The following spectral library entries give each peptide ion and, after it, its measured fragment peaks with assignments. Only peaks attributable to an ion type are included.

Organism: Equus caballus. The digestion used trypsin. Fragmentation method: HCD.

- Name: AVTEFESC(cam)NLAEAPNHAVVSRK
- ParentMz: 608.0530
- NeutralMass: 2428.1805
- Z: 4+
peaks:
[171.1126,49] "b2"
[173.0912,19] "int AE-28"
[200.1397,16] "int NL-28"
[201.0872,41] "int AE"
[212.1026,17] "int PN"
[228.1341,20] "int NL"
[248.0698,18] "int SC(cam)"
[249.1233,24] "int EF-28"
[259.1071,11] "int EF-18"
[275.0815,14] "int C(cam)N"
[277.1189,16] "int EF"
[349.1598,11] "int PNH"
[362.1118,11] "int SC(cam)N"
[364.1507,12] "int FES"
[378.1672,18] "int TEF"
[383.1945,14] "b4-18"
[398.7458,39] "y7^2+"
[401.2042,12] "b4"
[420.2005,13] "int APNH"
[455.7632,14] "y8^2+"
[489.3163,27] "y4"
[495.7784,33] "y9-17^2+"
[504.2914,83] "y9^2+"
[539.8087,86] "y10^2+"
[588.3827,44] "y5"
[595.3285,15] "y11-18^2+"
[595.8228,21] "y11-17^2+"
[604.3311,32] "y11^2+"
[639.8463,100] "y12^2+"
[659.4202,51] "y6"
[753.4196,12] "y14^2+"
[796.4778,34] "y7"
[910.5085,23] "y8"
[990.5429,13] "y9-17"
[1007.5800,63] "y9"
[1078.6133,20] "y10"
[1207.6509,12] "y11"
[1278.6865,19] "y12"
Assignment confidence: 0.99